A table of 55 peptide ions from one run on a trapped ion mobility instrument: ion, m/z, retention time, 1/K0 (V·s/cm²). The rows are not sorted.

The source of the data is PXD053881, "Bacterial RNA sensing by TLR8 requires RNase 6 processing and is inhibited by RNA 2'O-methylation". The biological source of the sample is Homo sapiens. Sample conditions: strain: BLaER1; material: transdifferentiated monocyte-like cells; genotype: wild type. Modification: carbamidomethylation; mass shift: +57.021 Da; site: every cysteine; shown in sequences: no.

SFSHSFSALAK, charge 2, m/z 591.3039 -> 1/K0 0.910, RT 30.8 min
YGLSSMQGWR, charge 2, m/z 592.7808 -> 1/K0 0.883, RT 52.7 min
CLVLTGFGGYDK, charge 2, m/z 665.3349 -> 1/K0 0.981, RT 65.6 min
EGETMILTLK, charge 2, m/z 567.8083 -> 1/K0 0.893, RT 58.2 min
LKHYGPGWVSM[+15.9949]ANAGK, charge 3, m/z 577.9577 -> 1/K0 0.816, RT 21.3 min
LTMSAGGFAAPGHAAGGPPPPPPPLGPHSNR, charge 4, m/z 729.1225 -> 1/K0 1.000, RT 56.5 min
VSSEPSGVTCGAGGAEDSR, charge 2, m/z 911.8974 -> 1/K0 1.062, RT 15.9 min
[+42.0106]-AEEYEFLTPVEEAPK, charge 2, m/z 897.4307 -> 1/K0 1.089, RT 73.7 min
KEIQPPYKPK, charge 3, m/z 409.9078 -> 1/K0 0.775, RT 9.2 min
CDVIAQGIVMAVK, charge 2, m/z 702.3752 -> 1/K0 0.979, RT 70.1 min
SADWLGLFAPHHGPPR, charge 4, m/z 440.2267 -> 1/K0 0.760, RT 69.2 min
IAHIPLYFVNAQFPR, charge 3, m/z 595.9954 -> 1/K0 0.845, RT 78.1 min
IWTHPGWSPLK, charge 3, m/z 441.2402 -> 1/K0 0.841, RT 52.1 min
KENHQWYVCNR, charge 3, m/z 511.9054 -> 1/K0 0.802, RT 11.3 min
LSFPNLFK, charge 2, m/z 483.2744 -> 1/K0 0.808, RT 77.7 min
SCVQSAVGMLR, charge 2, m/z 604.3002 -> 1/K0 0.890, RT 43.4 min
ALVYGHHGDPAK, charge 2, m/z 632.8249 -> 1/K0 0.940, RT 7.1 min
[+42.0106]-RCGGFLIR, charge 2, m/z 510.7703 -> 1/K0 0.851, RT 68.7 min
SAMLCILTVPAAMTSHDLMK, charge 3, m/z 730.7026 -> 1/K0 1.018, RT 85.3 min
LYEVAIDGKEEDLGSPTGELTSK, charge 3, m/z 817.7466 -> 1/K0 0.954, RT 64.1 min
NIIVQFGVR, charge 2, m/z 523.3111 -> 1/K0 0.839, RT 59.7 min
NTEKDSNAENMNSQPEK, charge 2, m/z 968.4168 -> 1/K0 1.106, RT 6.6 min
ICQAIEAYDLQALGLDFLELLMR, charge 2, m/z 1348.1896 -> 1/K0 1.399, RT 95.5 min
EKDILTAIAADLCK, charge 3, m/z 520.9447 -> 1/K0 0.836, RT 81.0 min
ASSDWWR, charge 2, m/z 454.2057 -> 1/K0 0.772, RT 36.9 min
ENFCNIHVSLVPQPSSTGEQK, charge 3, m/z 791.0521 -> 1/K0 0.901, RT 61.0 min
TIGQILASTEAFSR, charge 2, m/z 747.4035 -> 1/K0 1.037, RT 76.0 min
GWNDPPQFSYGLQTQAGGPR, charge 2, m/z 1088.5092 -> 1/K0 1.192, RT 69.3 min
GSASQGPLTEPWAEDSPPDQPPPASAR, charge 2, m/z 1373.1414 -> 1/K0 1.336, RT 62.8 min
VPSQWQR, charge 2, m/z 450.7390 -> 1/K0 0.789, RT 13.3 min
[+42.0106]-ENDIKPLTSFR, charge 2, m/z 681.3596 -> 1/K0 0.955, RT 49.8 min
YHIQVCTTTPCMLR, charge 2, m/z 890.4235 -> 1/K0 1.101, RT 50.9 min
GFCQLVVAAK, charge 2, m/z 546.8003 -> 1/K0 0.881, RT 47.7 min
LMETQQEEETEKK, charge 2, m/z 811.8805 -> 1/K0 1.054, RT 8.3 min
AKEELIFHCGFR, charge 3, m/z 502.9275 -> 1/K0 0.790, RT 37.4 min
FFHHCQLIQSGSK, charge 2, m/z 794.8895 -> 1/K0 1.026, RT 18.8 min
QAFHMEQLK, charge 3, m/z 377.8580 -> 1/K0 0.736, RT 24.9 min
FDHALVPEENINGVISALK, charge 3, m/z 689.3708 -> 1/K0 0.903, RT 80.0 min
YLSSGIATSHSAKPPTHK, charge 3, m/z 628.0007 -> 1/K0 0.959, RT 11.3 min
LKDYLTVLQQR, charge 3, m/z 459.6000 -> 1/K0 0.776, RT 53.7 min
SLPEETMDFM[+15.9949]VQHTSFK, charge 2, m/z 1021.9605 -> 1/K0 1.246, RT 61.6 min
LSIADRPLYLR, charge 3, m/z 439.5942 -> 1/K0 0.791, RT 53.0 min
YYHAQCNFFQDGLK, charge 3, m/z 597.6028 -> 1/K0 0.830, RT 50.8 min
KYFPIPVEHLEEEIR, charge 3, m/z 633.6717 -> 1/K0 0.903, RT 68.2 min
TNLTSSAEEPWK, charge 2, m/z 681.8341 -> 1/K0 0.949, RT 39.5 min
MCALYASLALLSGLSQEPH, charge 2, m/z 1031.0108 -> 1/K0 1.184, RT 93.5 min
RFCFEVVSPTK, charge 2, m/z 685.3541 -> 1/K0 0.966, RT 47.5 min
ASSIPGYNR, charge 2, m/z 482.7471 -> 1/K0 0.822, RT 17.0 min
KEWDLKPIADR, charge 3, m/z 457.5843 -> 1/K0 0.777, RT 31.1 min
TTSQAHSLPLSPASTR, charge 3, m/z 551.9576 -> 1/K0 0.828, RT 23.5 min
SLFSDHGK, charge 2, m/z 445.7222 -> 1/K0 0.789, RT 10.6 min
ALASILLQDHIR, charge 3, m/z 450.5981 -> 1/K0 0.781, RT 62.1 min
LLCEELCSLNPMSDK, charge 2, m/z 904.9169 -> 1/K0 1.106, RT 74.0 min
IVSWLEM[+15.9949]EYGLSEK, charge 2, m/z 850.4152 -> 1/K0 1.064, RT 74.0 min
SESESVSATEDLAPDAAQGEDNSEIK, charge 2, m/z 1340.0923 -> 1/K0 1.299, RT 48.8 min